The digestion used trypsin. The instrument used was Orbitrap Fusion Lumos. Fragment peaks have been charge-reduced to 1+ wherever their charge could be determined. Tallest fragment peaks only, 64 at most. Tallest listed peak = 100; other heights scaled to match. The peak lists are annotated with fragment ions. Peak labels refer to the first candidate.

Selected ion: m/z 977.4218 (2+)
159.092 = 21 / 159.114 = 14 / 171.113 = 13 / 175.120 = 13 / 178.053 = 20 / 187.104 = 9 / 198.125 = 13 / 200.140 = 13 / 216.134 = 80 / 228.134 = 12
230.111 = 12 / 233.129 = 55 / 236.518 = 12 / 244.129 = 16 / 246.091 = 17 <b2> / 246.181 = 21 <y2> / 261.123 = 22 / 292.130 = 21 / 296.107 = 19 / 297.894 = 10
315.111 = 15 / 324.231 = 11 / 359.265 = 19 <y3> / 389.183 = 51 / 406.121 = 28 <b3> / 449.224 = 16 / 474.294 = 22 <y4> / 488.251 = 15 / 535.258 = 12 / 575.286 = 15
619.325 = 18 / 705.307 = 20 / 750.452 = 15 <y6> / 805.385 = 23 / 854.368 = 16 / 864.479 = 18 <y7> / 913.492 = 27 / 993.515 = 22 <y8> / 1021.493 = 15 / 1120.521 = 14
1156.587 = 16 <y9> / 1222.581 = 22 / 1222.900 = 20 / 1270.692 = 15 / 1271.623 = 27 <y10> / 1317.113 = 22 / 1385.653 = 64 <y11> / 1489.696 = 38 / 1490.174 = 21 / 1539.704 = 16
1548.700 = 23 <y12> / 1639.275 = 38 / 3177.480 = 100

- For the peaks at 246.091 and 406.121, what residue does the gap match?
  Spacing 160.030 -> cysteine (C) with carbamidomethylation, residue mass 160.031.

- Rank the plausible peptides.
  MNC(cam)YNDYENYIDIVK
Confidence: 0.99

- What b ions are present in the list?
  b2 and b3.

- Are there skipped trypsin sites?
  It has none.